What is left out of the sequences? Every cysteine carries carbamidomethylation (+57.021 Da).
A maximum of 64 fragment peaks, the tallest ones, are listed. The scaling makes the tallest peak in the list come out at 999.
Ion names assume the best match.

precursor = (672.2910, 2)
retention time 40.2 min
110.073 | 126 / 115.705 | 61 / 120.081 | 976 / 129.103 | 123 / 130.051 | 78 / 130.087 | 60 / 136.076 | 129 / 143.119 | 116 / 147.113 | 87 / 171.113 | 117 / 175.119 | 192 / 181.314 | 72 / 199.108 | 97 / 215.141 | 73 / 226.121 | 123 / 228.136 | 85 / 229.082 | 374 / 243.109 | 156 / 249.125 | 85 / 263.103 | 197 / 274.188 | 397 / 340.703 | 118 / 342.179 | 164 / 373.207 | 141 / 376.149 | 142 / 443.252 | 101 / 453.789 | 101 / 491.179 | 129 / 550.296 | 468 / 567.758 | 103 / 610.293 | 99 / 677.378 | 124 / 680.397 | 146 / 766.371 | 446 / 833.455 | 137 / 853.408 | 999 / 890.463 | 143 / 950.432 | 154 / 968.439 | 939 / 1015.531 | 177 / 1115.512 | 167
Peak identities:
175.12 → y(1)
274.19 → y(2)
550.30 → y(4)
766.37 → y(6)
853.41 → y(7)
968.44 → y(8)
1115.51 → y(9)
229.08 → b(2)
376.15 → b(3)
491.18 → b(4)
950.43 → y(8)-H2O
263.10 → FD internal
120.08 → imm F
Sequence: [Acetyl]-GEFDSSEFEVR
Conf.: firm, 99%
Precursor mass error: -0.2 ppm
Explained intensity: 64%
Source protein: Sorting nexin-7 (SNX7, Q9UNH6)
Protein positions: 61-71
Order not fixed by the main ion series: G1-E2, S6-E7, F8-E9

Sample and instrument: Origin (species): Homo sapiens. The sample was digested using trypsin. The method of fragmentation was HCD.